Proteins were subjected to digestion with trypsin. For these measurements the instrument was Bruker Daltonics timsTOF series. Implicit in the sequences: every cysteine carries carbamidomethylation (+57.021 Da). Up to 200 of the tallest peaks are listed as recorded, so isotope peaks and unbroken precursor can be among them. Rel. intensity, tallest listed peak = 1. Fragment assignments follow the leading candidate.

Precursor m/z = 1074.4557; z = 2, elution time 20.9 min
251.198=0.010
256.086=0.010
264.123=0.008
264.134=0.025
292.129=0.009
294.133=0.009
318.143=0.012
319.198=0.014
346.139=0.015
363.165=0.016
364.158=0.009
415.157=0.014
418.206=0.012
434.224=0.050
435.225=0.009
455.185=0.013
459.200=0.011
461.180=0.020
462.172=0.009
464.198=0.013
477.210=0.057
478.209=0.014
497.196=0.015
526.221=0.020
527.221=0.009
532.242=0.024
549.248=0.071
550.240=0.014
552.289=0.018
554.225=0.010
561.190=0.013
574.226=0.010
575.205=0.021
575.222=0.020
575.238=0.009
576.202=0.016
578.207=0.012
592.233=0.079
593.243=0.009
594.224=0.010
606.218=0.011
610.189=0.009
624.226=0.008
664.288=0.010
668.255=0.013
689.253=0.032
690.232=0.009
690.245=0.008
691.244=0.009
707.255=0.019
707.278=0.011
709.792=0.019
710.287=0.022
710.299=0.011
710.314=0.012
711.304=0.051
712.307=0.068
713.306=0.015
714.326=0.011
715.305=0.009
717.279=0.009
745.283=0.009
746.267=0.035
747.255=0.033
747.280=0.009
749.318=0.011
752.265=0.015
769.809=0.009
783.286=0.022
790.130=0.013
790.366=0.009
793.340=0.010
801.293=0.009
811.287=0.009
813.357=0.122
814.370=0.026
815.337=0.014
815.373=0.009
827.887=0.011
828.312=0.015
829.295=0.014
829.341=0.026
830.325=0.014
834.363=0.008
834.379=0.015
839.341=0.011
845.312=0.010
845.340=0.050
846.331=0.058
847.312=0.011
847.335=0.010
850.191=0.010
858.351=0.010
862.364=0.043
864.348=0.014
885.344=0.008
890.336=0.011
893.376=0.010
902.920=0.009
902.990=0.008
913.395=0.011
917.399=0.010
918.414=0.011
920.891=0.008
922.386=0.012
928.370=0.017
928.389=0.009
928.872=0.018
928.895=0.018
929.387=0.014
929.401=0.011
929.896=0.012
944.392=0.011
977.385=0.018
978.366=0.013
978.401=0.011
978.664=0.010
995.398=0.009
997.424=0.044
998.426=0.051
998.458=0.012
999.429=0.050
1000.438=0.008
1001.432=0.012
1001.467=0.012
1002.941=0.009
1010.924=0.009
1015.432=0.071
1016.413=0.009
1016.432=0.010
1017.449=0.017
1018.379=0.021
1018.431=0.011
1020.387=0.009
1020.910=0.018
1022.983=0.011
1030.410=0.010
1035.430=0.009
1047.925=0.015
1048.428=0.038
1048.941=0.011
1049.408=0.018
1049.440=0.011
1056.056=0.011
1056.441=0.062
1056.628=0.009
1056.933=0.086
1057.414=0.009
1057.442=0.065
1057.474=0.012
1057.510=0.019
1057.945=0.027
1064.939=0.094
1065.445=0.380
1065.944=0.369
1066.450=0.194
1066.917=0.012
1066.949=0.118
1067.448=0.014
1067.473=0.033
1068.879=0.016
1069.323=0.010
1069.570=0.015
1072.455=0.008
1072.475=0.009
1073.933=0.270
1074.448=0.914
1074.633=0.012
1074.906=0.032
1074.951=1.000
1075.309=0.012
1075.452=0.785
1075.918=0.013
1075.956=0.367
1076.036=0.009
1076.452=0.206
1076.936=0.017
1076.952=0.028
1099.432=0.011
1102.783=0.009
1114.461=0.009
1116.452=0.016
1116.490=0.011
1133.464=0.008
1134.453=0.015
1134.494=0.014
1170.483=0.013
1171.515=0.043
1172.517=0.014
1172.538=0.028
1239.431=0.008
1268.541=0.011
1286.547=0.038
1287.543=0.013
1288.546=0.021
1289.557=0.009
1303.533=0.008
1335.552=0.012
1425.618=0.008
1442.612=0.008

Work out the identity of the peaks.
mz,ion
264.134,a_2
292.129,b_2
319.198,y_3
346.139,b_3-NH3
363.165,b_3
415.157,int ANDN
434.224,y_4
435.225,y_4 M+1
459.200,b_4-H2O
477.210,b_4
478.209,b_4 M+1
549.248,y_5
574.226,b_5-H2O
575.205,b_5-NH3
592.233,b_5
689.253,b_6-NH3
712.307,y_6
713.306,y_6 M+1
745.283,b_7-H2O
746.267,b_7-NH3
813.357,y_7
845.340,b_8-NH3
862.364,b_8
893.376,y_16 2+
928.895,y_17 2+
929.401,y_17 2+ M+1
929.896,y_17 2+ M+2
977.385,b_9
997.424,y_8-H2O
998.426,y_8-H2O M+1
999.429,y_8-H2O M+2
1000.438,y_8-H2O M+3
1015.432,y_8
1016.432,y_8 M+1
1065.445,prec-H2O 2+
1065.944,prec-H2O 2+ M+1
1066.450,prec-H2O 2+ M+2
1066.949,prec-H2O 2+ M+3
1074.448,prec 2+
1074.951,prec 2+ M+1
1075.452,prec 2+ M+2
1075.956,prec 2+ M+3
1116.452,b_11-NH3
1171.515,y_10
1172.517,y_10 M+1
1268.541,y_11-H2O
1286.547,y_11
1287.543,y_11 M+1
1335.552,b_12
1425.618,y_13-NH3

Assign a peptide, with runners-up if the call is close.
QYANDNGVDGVW[Oxidation]TYDDATK
Confidence in the match: very likely